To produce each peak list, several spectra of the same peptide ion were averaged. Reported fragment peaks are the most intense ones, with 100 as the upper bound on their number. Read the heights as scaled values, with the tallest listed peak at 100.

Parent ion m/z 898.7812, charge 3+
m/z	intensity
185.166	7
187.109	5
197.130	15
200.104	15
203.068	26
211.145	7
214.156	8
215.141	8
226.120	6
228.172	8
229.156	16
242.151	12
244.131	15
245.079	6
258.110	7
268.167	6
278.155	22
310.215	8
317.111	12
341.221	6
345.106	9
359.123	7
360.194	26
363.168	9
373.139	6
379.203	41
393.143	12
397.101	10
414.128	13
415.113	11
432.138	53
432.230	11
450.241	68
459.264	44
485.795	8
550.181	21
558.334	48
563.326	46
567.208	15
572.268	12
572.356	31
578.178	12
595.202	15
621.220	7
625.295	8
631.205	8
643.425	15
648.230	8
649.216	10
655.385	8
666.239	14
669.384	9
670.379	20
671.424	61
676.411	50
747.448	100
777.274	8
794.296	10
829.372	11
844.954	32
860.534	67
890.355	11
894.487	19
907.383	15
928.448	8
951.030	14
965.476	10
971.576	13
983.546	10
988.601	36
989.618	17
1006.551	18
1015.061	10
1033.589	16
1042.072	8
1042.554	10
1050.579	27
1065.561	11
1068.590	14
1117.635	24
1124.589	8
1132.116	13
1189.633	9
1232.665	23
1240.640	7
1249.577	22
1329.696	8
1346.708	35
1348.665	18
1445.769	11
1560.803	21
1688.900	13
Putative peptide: SDNDYAQLVKDVNDEQLALIATMK - firm
Mods: none | Molecular formula: C115H188N30O42S | Monoisotopic mass: 2693.3218 Da | Share of listed intensity explained: 67% | Backbone bonds with an ion: 21 of 23 | From protein: Xaa-Pro dipeptidase (pepQ, P21165) | Organism: Escherichia coli
Peak assignments:
278.155 → y2
379.203 → y3
450.241 → y4
563.326 → y5
676.411 → y6
747.448 → y7
860.534 → y8
988.601 → y9
1117.635 → y10
1232.665 → y11
1346.708 → y12
1445.769 → y13
1560.803 → y14
1688.900 → y15
844.954 → y15++
894.487 → y16++
951.030 → y17++
1015.061 → y18++
1050.579 → y19++
1132.116 → y20++
1189.633 → y21++
203.068 → b2
317.111 → b3
432.138 → b4
595.202 → b5
666.239 → b6
794.296 → b7
907.383 → b8
1249.577 → b11
625.295 → b11++
432.230 → y4-H2O
485.795 → y9-H2O++
1006.551 → y18-NH3++
1042.072 → y19-NH3++
414.128 → b4-H2O
415.113 → b4-NH3
578.178 → b5-NH3
648.230 → b6-H2O
649.216 → b6-NH3
777.274 → b7-NH3
890.355 → b8-NH3
567.208 → a5
200.104 → AQ internal
214.156 → QL-CO internal
228.172 → VK internal
242.151 → QL internal
244.131 → KD internal
245.079 → DE internal
258.110 → EQ internal
341.221 → QLV internal
345.106 → DND internal
359.123 → NDE internal
363.168 → YAQ internal
373.139 → DEQ internal
393.143 → NDY internal
989.618 → y9 isotope

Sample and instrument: This sample is of Escherichia coli origin. Fragmentation: HCD.